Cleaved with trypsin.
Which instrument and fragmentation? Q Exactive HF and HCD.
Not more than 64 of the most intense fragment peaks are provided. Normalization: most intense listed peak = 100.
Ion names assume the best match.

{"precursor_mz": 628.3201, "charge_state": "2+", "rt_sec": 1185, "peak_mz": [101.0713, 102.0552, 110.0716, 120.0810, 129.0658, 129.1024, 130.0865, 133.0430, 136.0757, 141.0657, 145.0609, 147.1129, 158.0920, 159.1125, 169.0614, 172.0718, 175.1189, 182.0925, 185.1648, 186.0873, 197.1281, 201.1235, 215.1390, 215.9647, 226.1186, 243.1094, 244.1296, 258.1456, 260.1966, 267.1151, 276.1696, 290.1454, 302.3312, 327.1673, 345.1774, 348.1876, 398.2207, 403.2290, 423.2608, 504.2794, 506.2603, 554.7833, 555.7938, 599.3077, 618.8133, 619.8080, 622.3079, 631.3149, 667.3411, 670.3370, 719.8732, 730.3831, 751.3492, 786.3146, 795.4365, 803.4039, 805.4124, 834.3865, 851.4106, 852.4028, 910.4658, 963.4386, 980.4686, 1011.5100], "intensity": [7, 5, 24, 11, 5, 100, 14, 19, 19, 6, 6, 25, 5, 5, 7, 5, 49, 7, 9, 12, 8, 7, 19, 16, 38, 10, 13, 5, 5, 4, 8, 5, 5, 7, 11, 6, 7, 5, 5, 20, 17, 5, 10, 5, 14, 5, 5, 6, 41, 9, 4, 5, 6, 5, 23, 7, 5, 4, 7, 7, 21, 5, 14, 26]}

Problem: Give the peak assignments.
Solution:
ion	m/z
immonium Q	101.0713
immonium E	102.0552
immonium F	120.0810
y1-H2O	129.1024
y1-NH3	130.0865
immonium Y	136.0757
y1	147.1129
y2	260.1966
b2	276.1696
y3	423.2608
y9++	554.7833
precursor-NH3++	619.8080
y7-NH3	834.3865
y8-NH3	963.4386
y8	980.4686

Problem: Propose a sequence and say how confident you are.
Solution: FKEQNADYLK
Confidence in the match: 0.95
Probable co-eluting peptide: GSVTDKYTIDR (2+), giving b2 145.0609, y1 175.1189, b3 244.1296, y2 290.1454, b4 345.1774, y3 403.2290, y4 504.2794, y5 667.3411, y6 795.4365, y7 910.4658, y8 1011.5100